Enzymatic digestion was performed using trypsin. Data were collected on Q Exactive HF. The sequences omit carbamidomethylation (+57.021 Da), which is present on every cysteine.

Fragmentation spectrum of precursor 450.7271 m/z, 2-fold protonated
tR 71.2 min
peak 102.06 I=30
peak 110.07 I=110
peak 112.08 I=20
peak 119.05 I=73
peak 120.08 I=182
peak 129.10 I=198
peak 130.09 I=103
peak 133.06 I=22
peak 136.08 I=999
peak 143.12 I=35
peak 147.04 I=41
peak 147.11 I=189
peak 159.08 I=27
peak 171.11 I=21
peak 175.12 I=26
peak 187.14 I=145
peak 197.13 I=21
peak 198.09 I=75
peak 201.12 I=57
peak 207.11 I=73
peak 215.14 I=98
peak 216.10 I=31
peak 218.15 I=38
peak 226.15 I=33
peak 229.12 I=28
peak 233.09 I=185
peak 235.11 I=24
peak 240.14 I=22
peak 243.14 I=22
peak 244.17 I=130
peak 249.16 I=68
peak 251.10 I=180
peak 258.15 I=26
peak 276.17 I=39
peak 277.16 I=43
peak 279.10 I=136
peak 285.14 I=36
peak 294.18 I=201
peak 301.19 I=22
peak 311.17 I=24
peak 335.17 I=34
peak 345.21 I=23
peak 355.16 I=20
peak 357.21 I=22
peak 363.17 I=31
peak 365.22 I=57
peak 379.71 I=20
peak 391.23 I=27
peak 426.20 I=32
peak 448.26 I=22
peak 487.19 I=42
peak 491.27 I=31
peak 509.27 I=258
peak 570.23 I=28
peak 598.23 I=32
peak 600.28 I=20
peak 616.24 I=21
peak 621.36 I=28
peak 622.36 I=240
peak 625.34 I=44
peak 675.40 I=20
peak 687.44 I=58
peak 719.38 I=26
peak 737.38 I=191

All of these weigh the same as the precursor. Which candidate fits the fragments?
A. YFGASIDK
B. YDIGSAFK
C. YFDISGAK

B. Totals of matched b and y ions: 2 for A, 6 for B and 3 for C.

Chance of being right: 0.99
Peak labels: [(136.08, "immonium Y"), (509.27, "y5"), (622.36, "y6"), (294.18, "y2"), (129.10, "y1-H2O"), (737.38, "y7"), (147.11, "y1"), (120.08, "immonium F"), (251.10, "a2"), (279.10, "b2"), (130.09, "y1-NH3"), (198.09, "internal-GSA-H2O"), (201.12, "internal-DI-CO"), (277.16, "y2-NH3"), (276.17, "y2-H2O"), (143.12, "internal-IG-CO"), (491.27, "y5-H2O"), (363.17, "internal-GSAF"), (216.10, "internal-GSA"), (229.12, "internal-DI"), (159.08, "internal-SA"), (258.15, "internal-IGS"), (719.38, "y7-H2O"), (240.14, "internal-IGS-H2O"), (171.11, "internal-IG")]